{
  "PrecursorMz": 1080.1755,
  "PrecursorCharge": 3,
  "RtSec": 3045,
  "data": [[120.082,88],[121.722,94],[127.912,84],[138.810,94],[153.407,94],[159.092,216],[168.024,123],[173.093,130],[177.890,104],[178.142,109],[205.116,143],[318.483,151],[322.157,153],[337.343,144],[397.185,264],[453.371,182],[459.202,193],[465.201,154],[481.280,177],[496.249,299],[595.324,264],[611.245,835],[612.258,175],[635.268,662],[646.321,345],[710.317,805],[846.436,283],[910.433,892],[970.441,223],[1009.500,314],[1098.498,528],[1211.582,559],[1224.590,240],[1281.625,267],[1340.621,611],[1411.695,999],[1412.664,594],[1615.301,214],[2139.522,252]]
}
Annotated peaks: y2 +M(ox)R at 322.157, y5 +SSD at 611.245, y6 +V at 710.317, y8 +TV at 910.433, y9 +V at 1009.500, y11 +SQ at 1224.590, y12 +G at 1281.625, b4 at 397.185, b5 +V at 496.249, b6 +V at 595.324, y6-CH4SO at 646.321, y8-CH4SO at 846.436, y24-H2O++ at 1412.664, WGSQ internal at 459.202, PNAVV internal at 481.280, immonium F at 120.082, immonium W at 159.092
Best match: NPNAVVTLENWQFEEWGSQVTVVSSDM(ox)R
P(correct): 90%
Theoretical neutral mass: 3237.5037 Da
Mass error: +0.3 ppm
Share of listed intensity explained: 52%
Bonds covered: 10 of 27
From protein: Protein arginine N-methyltransferase 5 (PRMT5, O14744)
Taxon: Homo sapiens
Measured neutral mass: 3237.505 Da
Stretches of unproven order: N1-A4, T7-W16, S18-Q19, T21-V22, S24-D26, M27-R28

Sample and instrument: Species: Homo sapiens. For digestion, trypsin was used. Fragmentation was carried out by HCD.